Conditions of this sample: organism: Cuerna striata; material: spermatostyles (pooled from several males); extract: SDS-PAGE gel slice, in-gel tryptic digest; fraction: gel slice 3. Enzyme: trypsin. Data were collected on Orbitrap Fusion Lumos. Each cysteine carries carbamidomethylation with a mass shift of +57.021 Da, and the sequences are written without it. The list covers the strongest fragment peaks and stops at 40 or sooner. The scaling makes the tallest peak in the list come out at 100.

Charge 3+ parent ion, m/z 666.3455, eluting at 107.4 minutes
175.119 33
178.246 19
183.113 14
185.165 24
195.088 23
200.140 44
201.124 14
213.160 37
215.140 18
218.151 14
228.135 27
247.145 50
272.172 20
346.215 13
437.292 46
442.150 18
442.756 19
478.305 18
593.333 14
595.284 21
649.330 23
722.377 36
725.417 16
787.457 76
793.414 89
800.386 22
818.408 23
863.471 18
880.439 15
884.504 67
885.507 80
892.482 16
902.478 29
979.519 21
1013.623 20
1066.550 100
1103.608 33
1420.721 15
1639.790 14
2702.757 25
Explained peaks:
* 218.151 = y2
* 478.305 = y4
* 593.333 = y5
* 722.377 = y6
* 793.414 = y7
* 892.482 = y8
* 979.519 = y9
* 1066.550 = y10
* 247.145 = b2
* 346.215 = b3
* 818.408 = b8
* 200.140 = y2-H2O
* 201.124 = y2-NH3
* 228.135 = int. VAG
ID: VFVAGENTISSVAEDFLAK
Match probability: 0.99
Competing matches: nothing close
PTMs: none
Calculated monoisotopic mass: 1996.0153 Da
Precursor error: -0.3 ppm
Backbone bonds with an ion: 11 of 18
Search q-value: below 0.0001
Neutral mass: 1996.015 Da
Stretches of unproven order: V1-F2, A4-T8, F16-L17, A18-K19